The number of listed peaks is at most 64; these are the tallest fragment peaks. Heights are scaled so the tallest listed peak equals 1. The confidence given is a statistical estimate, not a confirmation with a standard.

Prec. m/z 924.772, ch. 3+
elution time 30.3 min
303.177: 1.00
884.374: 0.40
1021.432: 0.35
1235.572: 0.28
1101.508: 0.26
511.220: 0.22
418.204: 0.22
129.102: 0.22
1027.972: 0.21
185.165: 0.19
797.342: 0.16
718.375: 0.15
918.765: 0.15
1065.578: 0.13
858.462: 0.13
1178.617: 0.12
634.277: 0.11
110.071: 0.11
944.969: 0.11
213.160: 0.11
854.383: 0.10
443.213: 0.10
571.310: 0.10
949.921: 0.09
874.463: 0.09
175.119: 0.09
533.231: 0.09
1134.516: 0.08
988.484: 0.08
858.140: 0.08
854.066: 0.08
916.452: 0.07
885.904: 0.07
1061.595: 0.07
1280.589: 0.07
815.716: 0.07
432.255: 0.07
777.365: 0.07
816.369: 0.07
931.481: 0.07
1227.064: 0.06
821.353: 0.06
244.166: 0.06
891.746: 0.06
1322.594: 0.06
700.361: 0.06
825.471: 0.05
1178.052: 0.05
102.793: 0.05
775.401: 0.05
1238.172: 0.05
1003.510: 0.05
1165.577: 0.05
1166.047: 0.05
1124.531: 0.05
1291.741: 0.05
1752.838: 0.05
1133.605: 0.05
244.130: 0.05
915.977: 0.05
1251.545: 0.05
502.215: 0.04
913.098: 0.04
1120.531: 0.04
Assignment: VLDDKFGVEKGMMSTIHSYTN[+0.9840]DQR
ID confidence: 99%
Runners-up: none close
Modifications: deamidation on N21 | Calculated mass: 2771.2895 Da | Share of listed intensity explained: 71% | Protein match: Glyceraldehyde-3-phosphate dehydrogenase (Amuc_1417, B2UKW7) | Residues whose order the peaks leave open: G11-M13
Peak assignments:
175.119: y1
303.177: y2
418.204: y3
533.231: y4
634.277: y5
797.342: y6
884.374: y7
1021.432: y8
511.220: y8(2+)
1134.516: y9
1235.572: y10
1322.594: y11
821.353: y14(2+)
949.921: y16(2+)
1027.972: y18(2+)
1101.508: y19(2+)
891.746: y23(3+)
213.160: b2
443.213: b4
571.310: b5
718.375: b6
775.401: b7
874.463: b8
1003.510: b9
944.969: b17(2+)
988.484: b18(2+)
1120.531: b20(2+)
1178.052: b21(2+)
502.215: y8-H2O(2+)
700.361: b6-H2O
1227.064: b22-NH3(2+)
185.165: a2
918.765: precursor-H2O(3+)
244.130: int. DK
110.071: imm(H)

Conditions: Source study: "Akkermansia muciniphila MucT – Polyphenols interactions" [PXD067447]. Sample origin: Akkermansia muciniphila ATCC BAA-835. The sample: strain: MucT (ATCC BAA-835); material: cells; medium: basal medium; treatment: vehicle control; time: 21 h. Proteolytic enzyme: trypsin. Fragmentation was carried out by HCD, with Orbitrap Exploris 480 as the instrument.